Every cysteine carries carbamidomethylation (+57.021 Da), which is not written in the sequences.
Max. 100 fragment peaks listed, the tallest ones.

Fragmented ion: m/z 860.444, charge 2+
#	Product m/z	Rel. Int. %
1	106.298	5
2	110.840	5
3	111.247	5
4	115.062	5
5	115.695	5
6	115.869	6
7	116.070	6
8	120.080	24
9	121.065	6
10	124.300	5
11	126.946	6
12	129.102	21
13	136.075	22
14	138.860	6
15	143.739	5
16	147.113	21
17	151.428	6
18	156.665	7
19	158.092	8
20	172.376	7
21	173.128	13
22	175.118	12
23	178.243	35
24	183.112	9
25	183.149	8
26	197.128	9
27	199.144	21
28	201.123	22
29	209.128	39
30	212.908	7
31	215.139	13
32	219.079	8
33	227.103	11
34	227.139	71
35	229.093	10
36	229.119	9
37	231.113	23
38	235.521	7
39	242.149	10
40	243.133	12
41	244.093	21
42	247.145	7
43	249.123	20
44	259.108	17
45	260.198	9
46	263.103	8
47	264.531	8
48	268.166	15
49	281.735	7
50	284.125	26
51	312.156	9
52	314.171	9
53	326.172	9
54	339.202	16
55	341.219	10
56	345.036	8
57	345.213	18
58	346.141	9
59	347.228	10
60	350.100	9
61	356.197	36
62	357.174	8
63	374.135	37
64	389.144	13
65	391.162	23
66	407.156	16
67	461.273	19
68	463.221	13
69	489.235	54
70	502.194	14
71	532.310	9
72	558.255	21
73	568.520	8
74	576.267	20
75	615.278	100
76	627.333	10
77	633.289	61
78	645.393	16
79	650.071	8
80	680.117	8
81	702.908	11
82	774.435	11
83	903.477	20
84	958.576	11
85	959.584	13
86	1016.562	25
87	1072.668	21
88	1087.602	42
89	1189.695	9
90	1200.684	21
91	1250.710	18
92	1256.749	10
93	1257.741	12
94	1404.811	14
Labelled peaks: 120.080 (imm. F), 129.102 (y1-H2O), 147.113 (y1), 249.123 (a2), 259.108 (b2-H2O), 260.198 (y2), 314.171 (internal-ALE), 347.228 (y3), 374.135 (b3-H2O), 391.162 (internal-FDQ), 461.273 (y4), 502.194 (b4-H2O), 532.310 (y5), 615.278 (b5-H2O), 633.289 (b5), 645.393 (y6), 774.435 (y7), 903.477 (y8), 1016.562 (y9), 1087.602 (y10), 1200.684 (y11)
Candidates:
#1 EFDQIALEELANSIK, 99%
Modifications: none; Elemental formula: C76H122N18O27; Matched intensity: 35%; Precursor neutral mass: 1718.873 Da

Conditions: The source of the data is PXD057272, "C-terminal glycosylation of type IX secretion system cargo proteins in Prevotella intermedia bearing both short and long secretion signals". The sample was prepared from Prevotella intermedia ATCC 25611 = DSM 20706. Experimental condition: strain: ATCC 25611; medium: brain-heart infusion and tryptic soy broth with hemin, vitamin K and cysteine; time: 24 h growth. Cleavage enzyme: trypsin. Instrument: Orbitrap Fusion Lumos.